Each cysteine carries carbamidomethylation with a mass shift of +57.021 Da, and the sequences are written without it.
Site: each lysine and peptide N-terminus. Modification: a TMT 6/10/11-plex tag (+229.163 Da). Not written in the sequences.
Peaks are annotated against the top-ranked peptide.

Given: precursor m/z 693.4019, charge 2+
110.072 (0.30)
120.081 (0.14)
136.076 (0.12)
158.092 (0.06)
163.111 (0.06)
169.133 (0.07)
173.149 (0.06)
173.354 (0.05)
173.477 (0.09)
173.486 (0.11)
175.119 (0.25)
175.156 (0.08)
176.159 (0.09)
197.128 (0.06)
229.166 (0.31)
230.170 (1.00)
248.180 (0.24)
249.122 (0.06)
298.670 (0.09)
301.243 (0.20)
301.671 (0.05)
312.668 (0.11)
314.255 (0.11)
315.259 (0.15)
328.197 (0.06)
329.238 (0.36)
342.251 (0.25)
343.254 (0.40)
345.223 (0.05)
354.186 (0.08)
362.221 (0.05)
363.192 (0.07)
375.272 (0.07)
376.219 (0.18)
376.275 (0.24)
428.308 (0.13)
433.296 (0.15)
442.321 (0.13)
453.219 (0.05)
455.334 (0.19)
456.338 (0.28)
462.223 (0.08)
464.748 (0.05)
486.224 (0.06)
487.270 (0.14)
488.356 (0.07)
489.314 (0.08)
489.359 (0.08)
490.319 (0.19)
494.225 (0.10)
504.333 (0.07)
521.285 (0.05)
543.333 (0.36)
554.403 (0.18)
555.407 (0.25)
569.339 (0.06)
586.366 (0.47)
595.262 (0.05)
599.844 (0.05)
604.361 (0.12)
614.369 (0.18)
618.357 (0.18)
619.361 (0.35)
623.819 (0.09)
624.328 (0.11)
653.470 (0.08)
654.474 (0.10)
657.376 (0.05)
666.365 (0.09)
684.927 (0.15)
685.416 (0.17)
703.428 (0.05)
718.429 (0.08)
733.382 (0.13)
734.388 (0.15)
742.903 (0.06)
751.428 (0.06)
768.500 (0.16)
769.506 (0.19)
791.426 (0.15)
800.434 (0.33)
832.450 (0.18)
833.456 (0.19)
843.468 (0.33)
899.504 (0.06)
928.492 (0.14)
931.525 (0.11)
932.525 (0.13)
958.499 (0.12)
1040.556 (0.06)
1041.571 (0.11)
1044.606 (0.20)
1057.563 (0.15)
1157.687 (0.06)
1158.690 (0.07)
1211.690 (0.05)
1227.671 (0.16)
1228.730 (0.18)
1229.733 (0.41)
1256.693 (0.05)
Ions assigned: {"y1-NH3": 158.092, "y1": 175.119, "tag ion": 230.170, "a1": 301.243, "y3-NH3": 328.197, "b1": 329.238, "y3": 345.223, "b2": 428.308, "b3": 543.333, "y5-NH3": 569.339, "y5": 586.366, "b4": 614.369, "b6": 800.434, "y8": 843.468, "b7": 928.492, "y9": 958.499, "b8": 1041.571, "y10": 1057.563, "b10": 1211.690}
Possible identities:
1. VVDAADQILGR (secure)
Elemental formula: C57[13C]4H105N16[15N]O19
Theoretical neutral mass: 1384.7877 Da
Mass error: +1.1 ppm
Matched intensity: 30%
Source protein: Large ribosomal subunit protein uL13 (rplM, A0A6P1ZMX9)
Organism: Oceanidesulfovibrio marinus
Termini: one end was not made by the enzyme
Order taken from the database: A5-D6, L9-G10

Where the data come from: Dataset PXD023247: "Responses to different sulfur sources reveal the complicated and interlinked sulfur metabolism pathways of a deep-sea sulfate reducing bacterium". The sample originates from Oceanidesulfovibrio marinus. Sample details: run type: fraction series; strain: CS1; material: cells. Proteins were cut into peptides with trypsin. Fragmentation was carried out by HCD, with Q Exactive Plus as the instrument.